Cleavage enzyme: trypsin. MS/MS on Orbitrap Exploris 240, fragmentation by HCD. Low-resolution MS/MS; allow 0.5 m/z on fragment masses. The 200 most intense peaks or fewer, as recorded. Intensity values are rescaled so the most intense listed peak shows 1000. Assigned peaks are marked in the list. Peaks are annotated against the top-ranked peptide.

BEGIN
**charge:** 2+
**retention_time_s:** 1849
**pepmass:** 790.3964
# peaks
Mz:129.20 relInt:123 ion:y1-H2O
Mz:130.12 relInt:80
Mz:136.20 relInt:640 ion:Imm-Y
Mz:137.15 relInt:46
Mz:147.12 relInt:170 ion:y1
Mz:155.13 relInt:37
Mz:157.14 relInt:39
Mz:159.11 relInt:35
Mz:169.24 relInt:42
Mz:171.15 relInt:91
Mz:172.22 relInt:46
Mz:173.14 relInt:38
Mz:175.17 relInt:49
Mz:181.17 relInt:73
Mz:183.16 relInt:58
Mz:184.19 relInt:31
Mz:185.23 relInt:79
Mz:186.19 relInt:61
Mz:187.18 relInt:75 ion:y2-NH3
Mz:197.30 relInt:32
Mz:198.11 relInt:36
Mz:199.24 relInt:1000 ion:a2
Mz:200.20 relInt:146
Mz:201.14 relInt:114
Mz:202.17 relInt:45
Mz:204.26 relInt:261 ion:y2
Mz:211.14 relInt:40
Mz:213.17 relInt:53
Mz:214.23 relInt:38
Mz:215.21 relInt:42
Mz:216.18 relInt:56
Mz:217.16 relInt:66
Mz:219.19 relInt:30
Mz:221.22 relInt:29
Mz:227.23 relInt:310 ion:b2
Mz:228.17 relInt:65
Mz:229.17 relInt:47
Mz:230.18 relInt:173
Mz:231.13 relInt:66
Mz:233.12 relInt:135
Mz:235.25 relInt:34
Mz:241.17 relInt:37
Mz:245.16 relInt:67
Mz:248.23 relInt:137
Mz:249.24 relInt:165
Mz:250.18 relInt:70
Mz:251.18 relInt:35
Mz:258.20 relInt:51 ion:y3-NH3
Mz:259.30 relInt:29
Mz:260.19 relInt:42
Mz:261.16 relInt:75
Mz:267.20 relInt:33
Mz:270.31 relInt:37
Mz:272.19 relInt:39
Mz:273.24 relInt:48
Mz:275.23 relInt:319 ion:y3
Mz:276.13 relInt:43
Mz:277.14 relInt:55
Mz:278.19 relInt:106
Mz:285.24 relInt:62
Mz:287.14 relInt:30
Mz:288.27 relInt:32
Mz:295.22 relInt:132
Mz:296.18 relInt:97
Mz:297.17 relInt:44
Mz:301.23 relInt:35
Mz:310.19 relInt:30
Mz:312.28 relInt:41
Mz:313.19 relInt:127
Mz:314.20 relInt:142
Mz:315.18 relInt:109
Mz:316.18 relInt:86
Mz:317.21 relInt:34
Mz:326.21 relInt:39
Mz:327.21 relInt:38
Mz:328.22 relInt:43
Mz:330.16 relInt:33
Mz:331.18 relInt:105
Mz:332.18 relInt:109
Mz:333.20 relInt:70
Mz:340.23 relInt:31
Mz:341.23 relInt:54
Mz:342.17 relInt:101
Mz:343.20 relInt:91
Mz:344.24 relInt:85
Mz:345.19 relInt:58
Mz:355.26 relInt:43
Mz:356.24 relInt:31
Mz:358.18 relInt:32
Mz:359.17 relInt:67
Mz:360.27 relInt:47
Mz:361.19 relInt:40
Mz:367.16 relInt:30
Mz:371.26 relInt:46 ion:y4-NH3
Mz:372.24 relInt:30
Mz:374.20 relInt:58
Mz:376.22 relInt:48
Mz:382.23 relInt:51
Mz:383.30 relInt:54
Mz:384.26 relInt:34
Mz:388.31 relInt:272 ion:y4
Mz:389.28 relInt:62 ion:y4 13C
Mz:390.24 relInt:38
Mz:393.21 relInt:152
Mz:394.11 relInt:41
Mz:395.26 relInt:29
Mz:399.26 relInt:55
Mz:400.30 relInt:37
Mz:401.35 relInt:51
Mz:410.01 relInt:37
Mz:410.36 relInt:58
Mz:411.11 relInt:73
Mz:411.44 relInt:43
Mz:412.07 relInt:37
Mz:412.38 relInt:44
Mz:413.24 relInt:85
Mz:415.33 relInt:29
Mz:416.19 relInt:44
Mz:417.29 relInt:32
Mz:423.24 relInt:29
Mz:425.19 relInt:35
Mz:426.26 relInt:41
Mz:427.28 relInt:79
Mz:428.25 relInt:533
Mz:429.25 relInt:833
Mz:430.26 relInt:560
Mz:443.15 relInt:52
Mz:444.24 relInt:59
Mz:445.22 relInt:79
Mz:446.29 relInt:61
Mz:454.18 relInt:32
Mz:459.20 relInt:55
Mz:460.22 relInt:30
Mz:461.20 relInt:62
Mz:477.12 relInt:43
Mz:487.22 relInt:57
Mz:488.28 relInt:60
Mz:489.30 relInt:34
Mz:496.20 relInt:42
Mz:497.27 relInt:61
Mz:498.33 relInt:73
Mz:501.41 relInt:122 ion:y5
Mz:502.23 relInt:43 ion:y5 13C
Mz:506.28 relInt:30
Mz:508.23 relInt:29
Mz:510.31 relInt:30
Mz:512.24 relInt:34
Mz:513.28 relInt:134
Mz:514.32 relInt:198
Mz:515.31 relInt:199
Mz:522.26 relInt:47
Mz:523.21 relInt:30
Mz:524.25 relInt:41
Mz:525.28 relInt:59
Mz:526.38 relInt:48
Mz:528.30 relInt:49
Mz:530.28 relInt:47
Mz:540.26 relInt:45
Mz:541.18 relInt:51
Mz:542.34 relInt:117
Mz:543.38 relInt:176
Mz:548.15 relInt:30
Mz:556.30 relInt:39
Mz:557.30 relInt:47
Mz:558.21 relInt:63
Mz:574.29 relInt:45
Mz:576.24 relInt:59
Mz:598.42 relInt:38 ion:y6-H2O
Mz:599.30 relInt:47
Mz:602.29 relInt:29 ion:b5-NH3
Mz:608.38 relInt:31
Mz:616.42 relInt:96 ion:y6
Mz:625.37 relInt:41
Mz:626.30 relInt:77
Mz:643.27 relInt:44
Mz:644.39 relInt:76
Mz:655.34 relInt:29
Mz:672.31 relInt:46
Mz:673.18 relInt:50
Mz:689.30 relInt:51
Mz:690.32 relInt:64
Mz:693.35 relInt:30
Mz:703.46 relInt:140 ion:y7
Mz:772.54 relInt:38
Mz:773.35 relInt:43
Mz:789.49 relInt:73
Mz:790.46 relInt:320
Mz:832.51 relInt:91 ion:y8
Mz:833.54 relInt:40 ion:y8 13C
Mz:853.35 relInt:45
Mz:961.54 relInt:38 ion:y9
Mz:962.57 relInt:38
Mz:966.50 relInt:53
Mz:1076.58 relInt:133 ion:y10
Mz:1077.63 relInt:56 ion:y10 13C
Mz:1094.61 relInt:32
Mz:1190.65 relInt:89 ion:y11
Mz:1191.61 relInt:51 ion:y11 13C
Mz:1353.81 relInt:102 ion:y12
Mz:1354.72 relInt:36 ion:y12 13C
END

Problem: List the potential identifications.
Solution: LIYNDEESDILAGK
Estimated confidence: very strong

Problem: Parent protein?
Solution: Malectin (LOC727596, A0A7M7LN38), residues 160 to 173.

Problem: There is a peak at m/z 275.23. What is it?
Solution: The m/z 275.23 peak is y3, meaning the last 3 residues (AGK), charge 1+.